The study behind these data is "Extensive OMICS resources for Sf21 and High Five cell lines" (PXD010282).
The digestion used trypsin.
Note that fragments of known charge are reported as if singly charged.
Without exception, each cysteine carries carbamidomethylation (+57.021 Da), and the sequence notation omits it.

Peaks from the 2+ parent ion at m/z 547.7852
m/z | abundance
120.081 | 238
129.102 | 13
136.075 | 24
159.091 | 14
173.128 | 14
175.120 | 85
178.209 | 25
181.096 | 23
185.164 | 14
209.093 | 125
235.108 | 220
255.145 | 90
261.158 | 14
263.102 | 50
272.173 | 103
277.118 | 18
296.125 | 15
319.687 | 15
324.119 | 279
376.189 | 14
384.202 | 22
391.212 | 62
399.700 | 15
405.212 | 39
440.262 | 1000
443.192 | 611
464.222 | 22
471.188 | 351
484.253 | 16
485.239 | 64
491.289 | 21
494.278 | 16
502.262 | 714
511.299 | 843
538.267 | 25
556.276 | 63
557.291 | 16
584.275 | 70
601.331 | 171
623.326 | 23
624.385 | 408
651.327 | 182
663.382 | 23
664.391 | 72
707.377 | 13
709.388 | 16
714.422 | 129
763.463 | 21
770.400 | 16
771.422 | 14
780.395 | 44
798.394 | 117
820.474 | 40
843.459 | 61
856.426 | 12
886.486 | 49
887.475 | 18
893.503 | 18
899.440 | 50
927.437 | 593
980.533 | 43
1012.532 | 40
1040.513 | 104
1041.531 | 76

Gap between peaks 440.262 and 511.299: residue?
It works out to 71.037, which fits alanine (A) (residue mass 71.037).

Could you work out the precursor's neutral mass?
Result 1093.556 Da; calc: (m/z − 1.00728) × 2.

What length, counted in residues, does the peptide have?
10 residues.

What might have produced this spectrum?
(pyro)-QPDFLAPAPR (confidence 99%)

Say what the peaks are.
120.081: F immonium
175.120: y1
181.096: a2
209.093: b2
235.108: int(DF-CO)
255.145: y2-NH3
263.102: int(DF)
272.173: y2
296.125: a3
324.119: b3
376.189: int(DFL)
440.262: y4
443.192: a4
471.188: b4
494.278: y5-NH3
511.299: y5
556.276: a5
584.275: b5
624.385: y6
886.486: y8

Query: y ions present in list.
y1, y2, y4, y5, y6 and y8.

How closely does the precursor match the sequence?
Calculated m/z: 547.7851; error: +0.2 ppm.